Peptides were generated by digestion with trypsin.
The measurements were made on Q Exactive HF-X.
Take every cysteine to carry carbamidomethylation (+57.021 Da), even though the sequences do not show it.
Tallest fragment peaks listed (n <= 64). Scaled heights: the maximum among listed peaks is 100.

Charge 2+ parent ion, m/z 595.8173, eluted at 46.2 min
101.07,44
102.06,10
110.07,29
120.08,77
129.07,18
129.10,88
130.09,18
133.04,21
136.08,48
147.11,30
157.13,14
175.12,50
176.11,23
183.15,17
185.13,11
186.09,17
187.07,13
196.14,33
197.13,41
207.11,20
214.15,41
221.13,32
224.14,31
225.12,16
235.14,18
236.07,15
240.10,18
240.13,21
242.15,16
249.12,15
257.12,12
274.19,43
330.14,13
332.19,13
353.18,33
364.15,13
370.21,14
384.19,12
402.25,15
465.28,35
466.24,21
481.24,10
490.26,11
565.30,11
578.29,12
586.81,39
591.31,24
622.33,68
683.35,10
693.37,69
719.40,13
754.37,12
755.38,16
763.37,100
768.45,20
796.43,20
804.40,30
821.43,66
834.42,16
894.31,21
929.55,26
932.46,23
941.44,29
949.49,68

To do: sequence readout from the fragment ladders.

Precursor neutral mass is 1189.620 Da (m/z 595.8173, charge state 2+).

y series | from C-terminus | start H2O + H+ (19.018):
y1 175.12: +156.10 = R
y2 274.19: +99.07 = V
y4 565.30: +291.11 = a gap that fits Q + Y (order open)
y5 622.33: +57.03 = G
y6 693.37: +71.04 = A
y7 821.43: +128.06 = Q
y8 949.49: +128.06 = Q
Taking the last y ion from MH+ leaves 241.14 = a gap that fits L/I + Q (order open)

b ions in order from the N-terminus, measured from a proton (1.007):
b2 242.15: +241.14 = a gap that fits L/I + Q (order open)
b3 370.21: +128.06 = Q

So far the sequence reads [gap 241.14]QQAG[gap 291.11]VR, with masses in place of the unread parts.

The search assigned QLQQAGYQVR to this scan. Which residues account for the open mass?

241.14 Da is QL, whose residues add up to 241.143.
291.11 Da is YQ, whose residues add up to 291.122.
Total: 1189.620 Da calculated, 1189.620 Da from the precursor.

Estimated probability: 0.99
Marked peaks: 101.07 a1 | 129.07 int(AG) | 136.08 imm. Y | 175.12 y1 | 214.15 a2 | 224.14 b2-H2O | 225.12 b2-NH3 | 242.15 b2 | 257.12 int(QQ) | 274.19 y2 | 353.18 b3-NH3 | 370.21 b3 | 481.24 b4-NH3 | 565.30 y4 | 586.81 precursor-H2O^2+ | 622.33 y5 | 693.37 y6 | 804.40 y7-NH3 | 821.43 y7 | 932.46 y8-NH3 | 949.49 y8